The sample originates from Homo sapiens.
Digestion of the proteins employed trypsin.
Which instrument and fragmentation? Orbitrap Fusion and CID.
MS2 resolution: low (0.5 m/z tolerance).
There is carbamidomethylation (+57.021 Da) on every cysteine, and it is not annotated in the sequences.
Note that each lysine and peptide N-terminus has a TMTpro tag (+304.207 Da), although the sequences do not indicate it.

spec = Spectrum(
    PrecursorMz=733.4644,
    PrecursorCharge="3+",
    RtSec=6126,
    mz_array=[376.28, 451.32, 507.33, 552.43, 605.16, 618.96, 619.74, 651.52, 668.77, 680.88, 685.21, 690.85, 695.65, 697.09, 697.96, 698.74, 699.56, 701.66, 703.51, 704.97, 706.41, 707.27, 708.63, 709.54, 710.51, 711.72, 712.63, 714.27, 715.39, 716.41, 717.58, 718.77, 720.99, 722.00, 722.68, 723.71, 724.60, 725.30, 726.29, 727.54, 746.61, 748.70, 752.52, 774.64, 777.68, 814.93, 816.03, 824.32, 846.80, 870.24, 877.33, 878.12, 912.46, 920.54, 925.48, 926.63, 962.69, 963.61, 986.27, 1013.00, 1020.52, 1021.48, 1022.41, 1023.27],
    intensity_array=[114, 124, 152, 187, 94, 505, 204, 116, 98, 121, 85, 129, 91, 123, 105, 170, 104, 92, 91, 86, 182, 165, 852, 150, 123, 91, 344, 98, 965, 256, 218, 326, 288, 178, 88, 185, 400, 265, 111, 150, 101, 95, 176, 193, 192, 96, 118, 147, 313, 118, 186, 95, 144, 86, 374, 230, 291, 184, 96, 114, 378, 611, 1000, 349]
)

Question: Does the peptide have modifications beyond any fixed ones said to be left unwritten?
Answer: No, there is none to report.

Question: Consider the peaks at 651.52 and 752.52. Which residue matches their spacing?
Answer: The separation is 101.00, consistent with threonine (T) at residue mass 101.05.

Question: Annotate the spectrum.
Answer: 451.32 [y1 +K] | 552.43 [y2 +T] | 651.52 [y3 +V] | 752.52 [y4 +T] | 962.69 [y6 +PI] | 748.70 [y8(2+) +TK] | 846.80 [y10(2+) +PV] | 376.28 [b1 +A] | 507.33 [b2 +M] | 703.51 [b4 +PV] | 618.96 [b6(2+) +TK] | 774.64 [b9(2+) +PIT] | 824.32 [b10(2+) +V] | 963.61 [y6 M+1]

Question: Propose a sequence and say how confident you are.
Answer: AMPVTKPITVTK - secure